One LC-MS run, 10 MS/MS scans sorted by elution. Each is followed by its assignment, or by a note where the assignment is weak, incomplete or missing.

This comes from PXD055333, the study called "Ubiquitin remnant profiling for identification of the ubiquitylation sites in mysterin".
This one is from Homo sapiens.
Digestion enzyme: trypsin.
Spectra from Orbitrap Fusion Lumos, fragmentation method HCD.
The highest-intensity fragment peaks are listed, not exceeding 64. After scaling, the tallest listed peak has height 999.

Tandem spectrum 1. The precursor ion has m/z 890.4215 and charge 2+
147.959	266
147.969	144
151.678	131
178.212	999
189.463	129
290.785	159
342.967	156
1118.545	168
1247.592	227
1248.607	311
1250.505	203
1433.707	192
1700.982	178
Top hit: SC[Carbamidomethyl]VSVEWAEGGATK[GG]GK
Reliability: 50%
Not ruled out: SC[Carbamidomethyl]VSVEWAEGGATKGK[GG] (confidence 5%)
Positional isomers that this scan does not fully resolve.
Peak labels, taking the likeliest candidate:
147.959	266	unknown
147.969	144	unknown
151.678	131	unknown
178.212	999	unknown
189.463	129	unknown
290.785	159	unknown
342.967	156	unknown
1118.545	168	y10
1247.592	227	y11
1248.607	311	unknown
1250.505	203	unknown
1433.707	192	y13
1700.982	178	unknown

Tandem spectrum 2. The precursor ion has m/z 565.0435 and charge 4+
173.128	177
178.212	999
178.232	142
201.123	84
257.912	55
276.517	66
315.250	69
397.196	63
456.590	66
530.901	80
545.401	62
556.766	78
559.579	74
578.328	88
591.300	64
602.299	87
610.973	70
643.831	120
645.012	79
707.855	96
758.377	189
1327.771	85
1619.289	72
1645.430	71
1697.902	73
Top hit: SIEVAK[GG]TQALAQARDEEQR
Reliability: 90%
Not ruled out: none in contention
Peak labels:
173.128	177	a2
178.212	999	unknown
178.232	142	unknown
201.123	84	b2
257.912	55	unknown
276.517	66	unknown
315.250	69	unknown
397.196	63	unknown
456.590	66	unknown
530.901	80	unknown
545.401	62	unknown
556.766	78	unknown
559.579	74	unknown
578.328	88	b10 2+
591.300	64	unknown
602.299	87	unknown
610.973	70	unknown
643.831	120	y11 2+
645.012	79	unknown
707.855	96	y12 2+
758.377	189	y13 2+
1327.771	85	unknown
1619.289	72	unknown
1645.430	71	unknown
1697.902	73	unknown

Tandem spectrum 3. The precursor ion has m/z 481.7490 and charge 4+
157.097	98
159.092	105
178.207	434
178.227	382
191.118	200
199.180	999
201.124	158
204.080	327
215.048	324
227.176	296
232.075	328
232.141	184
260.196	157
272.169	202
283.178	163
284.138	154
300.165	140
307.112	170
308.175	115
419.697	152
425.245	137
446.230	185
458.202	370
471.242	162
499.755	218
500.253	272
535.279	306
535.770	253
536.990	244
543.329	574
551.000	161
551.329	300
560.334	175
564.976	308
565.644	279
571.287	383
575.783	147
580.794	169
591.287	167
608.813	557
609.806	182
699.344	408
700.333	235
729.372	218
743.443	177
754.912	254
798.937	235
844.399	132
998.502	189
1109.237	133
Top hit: AC[Carbamidomethyl]PSSDK[GG]HALVTPWLK
Reliability: 90%
Not ruled out: none in contention
Peak labels:
157.097	98	unknown
159.092	105	imm W
178.207	434	unknown
178.227	382	unknown
191.118	200	unknown
199.180	999	unknown
201.124	158	unknown
204.080	327	a2
215.048	324	unknown
227.176	296	unknown
232.075	328	b2
232.141	184	unknown
260.196	157	y2
272.169	202	y4 2+
283.178	163	unknown
284.138	154	unknown
300.165	140	unknown
307.112	170	unknown
308.175	115	unknown
419.697	152	unknown
425.245	137	unknown
446.230	185	unknown
458.202	370	unknown
471.242	162	unknown
499.755	218	unknown
500.253	272	unknown
535.279	306	unknown
535.770	253	unknown
536.990	244	unknown
543.329	574	y4
551.000	161	unknown
551.329	300	unknown
560.334	175	unknown
564.976	308	y14 3+
565.644	279	unknown
571.287	383	unknown
575.783	147	unknown
580.794	169	unknown
591.287	167	unknown
608.813	557	unknown
609.806	182	unknown
699.344	408	unknown
700.333	235	unknown
729.372	218	unknown
743.443	177	y6
754.912	254	y12 2+
798.937	235	unknown
844.399	132	unknown
998.502	189	unknown
1109.237	133	unknown

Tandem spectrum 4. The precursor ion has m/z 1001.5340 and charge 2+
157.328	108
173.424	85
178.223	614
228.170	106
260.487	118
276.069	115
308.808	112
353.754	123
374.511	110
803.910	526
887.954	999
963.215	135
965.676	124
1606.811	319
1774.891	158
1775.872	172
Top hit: VKPAPDETSFSEALLK[GG]R
Reliability: 60%
Not ruled out: none in contention
Peak labels:
157.328	108	unknown
173.424	85	unknown
178.223	614	unknown
228.170	106	b2
260.487	118	unknown
276.069	115	unknown
308.808	112	unknown
353.754	123	unknown
374.511	110	unknown
803.910	526	y13 2+
887.954	999	y15 2+
963.215	135	unknown
965.676	124	unknown
1606.811	319	y13
1774.891	158	y15
1775.872	172	unknown

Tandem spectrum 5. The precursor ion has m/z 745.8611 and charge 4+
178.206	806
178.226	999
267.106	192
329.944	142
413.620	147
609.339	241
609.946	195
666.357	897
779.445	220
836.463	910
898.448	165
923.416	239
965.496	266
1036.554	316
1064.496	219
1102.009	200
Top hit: EHNFTRPNEK[GG]GEYEVAEGIGSTVFR
Reliability: 90%
Not ruled out: none in contention
Peak labels:
178.206	806	unknown
178.226	999	unknown
267.106	192	b2
329.944	142	unknown
413.620	147	unknown
609.339	241	y5
609.946	195	unknown
666.357	897	y6
779.445	220	y7
836.463	910	y8
898.448	165	unknown
923.416	239	b14 2+
965.496	266	y9
1036.554	316	y10
1064.496	219	unknown
1102.009	200	unknown

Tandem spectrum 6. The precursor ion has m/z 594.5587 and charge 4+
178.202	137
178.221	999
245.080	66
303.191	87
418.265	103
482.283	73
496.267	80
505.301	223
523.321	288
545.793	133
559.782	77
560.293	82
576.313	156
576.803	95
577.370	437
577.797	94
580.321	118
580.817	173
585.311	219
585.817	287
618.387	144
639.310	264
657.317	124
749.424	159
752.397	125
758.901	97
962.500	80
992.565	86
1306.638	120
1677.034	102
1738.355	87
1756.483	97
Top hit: EAGKEAALAEVADEK[GG]MLSGLTK
Reliability: 60%
Not ruled out: none in contention
Peak labels:
178.202	137	unknown
178.221	999	unknown
245.080	66	unknown
303.191	87	unknown
418.265	103	y4
482.283	73	unknown
496.267	80	unknown
505.301	223	y5
523.321	288	unknown
545.793	133	unknown
559.782	77	unknown
560.293	82	unknown
576.313	156	unknown
576.803	95	unknown
577.370	437	unknown
577.797	94	unknown
580.321	118	unknown
580.817	173	unknown
585.311	219	unknown
585.817	287	unknown
618.387	144	y6
639.310	264	b7-H2O
657.317	124	b7
749.424	159	y7
752.397	125	b8-H2O
758.901	97	y13-H2O 2+
962.500	80	unknown
992.565	86	unknown
1306.638	120	unknown
1677.034	102	unknown
1738.355	87	unknown
1756.483	97	unknown

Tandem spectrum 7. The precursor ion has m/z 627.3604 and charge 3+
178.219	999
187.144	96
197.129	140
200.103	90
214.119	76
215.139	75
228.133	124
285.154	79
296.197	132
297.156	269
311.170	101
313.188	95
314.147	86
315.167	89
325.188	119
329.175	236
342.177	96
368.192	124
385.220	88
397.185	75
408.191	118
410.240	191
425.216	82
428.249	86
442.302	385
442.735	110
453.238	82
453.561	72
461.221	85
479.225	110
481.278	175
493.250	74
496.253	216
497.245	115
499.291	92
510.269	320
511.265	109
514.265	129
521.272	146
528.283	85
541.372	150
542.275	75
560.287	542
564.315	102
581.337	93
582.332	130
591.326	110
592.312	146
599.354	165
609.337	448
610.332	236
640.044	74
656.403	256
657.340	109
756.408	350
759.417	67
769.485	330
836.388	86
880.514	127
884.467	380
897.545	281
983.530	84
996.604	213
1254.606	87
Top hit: K[GG]SMVPVQVQLDVPVVK
Reliability: 99%
Not ruled out: none in contention
Peak labels:
178.219	999	unknown
187.144	96	unknown
197.129	140	unknown
200.103	90	unknown
214.119	76	unknown
215.139	75	unknown
228.133	124	unknown
285.154	79	unknown
296.197	132	int VPV
297.156	269	unknown
311.170	101	unknown
313.188	95	unknown
314.147	86	unknown
315.167	89	unknown
325.188	119	int PVQ
329.175	236	b5 2+
342.177	96	unknown
368.192	124	unknown
385.220	88	unknown
397.185	75	unknown
408.191	118	unknown
410.240	191	unknown
425.216	82	unknown
428.249	86	unknown
442.302	385	y4
442.735	110	b7 2+
453.238	82	unknown
453.561	72	unknown
461.221	85	b3
479.225	110	unknown
481.278	175	unknown
493.250	74	unknown
496.253	216	unknown
497.245	115	unknown
499.291	92	unknown
510.269	320	unknown
511.265	109	unknown
514.265	129	unknown
521.272	146	unknown
528.283	85	unknown
541.372	150	y5
542.275	75	b4-H2O
560.287	542	b4
564.315	102	unknown
581.337	93	unknown
582.332	130	unknown
591.326	110	unknown
592.312	146	unknown
599.354	165	unknown
609.337	448	unknown
610.332	236	unknown
640.044	74	unknown
656.403	256	y6
657.340	109	b5
756.408	350	b6
759.417	67	b13-H2O 2+
769.485	330	y7
836.388	86	unknown
880.514	127	y8-NH3
884.467	380	b7
897.545	281	y8
983.530	84	b8
996.604	213	y9
1254.606	87	unknown

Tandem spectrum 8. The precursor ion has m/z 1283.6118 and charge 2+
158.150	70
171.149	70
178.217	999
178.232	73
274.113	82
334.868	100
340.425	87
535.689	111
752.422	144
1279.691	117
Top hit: [Acetyl]-SGEDEQQEQTIAEDLVVTK[GG]YK
Reliability: 50%
Not ruled out: [Acetyl]-SGEDEQQEQTIAEDLVVTKYK[GG] (confidence 10%)
Positional isomers that this scan does not fully resolve.
Peak labels, taking the likeliest candidate:
158.150	70	unknown
171.149	70	unknown
178.217	999	unknown
178.232	73	unknown
274.113	82	unknown
334.868	100	unknown
340.425	87	unknown
535.689	111	unknown
752.422	144	y5
1279.691	117	y10

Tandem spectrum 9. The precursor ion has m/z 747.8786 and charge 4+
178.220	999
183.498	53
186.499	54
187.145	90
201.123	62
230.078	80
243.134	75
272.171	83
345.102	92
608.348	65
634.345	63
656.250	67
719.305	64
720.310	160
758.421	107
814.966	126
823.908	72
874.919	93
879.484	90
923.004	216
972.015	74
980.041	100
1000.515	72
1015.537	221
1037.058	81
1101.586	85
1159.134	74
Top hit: NDDISELEDLSELEDLKDAK[GG]LQTLK
Reliability: 45%
Not ruled out: NDDISELEDLSELEDLK[GG]DAKLQTLK (confidence 40%)
Positional isomers that this scan does not fully resolve.
Peak labels, taking the likeliest candidate:
178.220	999	unknown
183.498	53	unknown
186.499	54	unknown
187.145	90	unknown
201.123	62	unknown
230.078	80	b2
243.134	75	unknown
272.171	83	unknown
345.102	92	b3
608.348	65	unknown
634.345	63	unknown
656.250	67	b6-H2O
719.305	64	unknown
720.310	160	unknown
758.421	107	y12 2+
814.966	126	y13 2+
823.908	72	unknown
874.919	93	unknown
879.484	90	y14 2+
923.004	216	y15 2+
972.015	74	unknown
980.041	100	unknown
1000.515	72	unknown
1015.537	221	unknown
1037.058	81	y17 2+
1101.586	85	y18 2+
1159.134	74	unknown

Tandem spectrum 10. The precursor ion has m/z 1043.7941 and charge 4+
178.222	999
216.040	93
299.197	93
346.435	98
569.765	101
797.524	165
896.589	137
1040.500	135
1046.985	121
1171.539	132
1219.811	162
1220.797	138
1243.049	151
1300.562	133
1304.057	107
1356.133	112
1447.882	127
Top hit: YPLFASGSDDGSVIVC[Carbamidomethyl]HGMVYNDLLQNPLLVPVK[GG]VLK
Reliability: 55%
Not ruled out: none in contention
Peak labels:
178.222	999	unknown
216.040	93	unknown
299.197	93	unknown
346.435	98	unknown
569.765	101	unknown
797.524	165	y6
896.589	137	y7
1040.500	135	unknown
1046.985	121	b20 2+
1171.539	132	unknown
1219.811	162	y10
1220.797	138	unknown
1243.049	151	b23 2+
1300.562	133	unknown
1304.057	107	unknown
1356.133	112	b25 2+
1447.882	127	unknown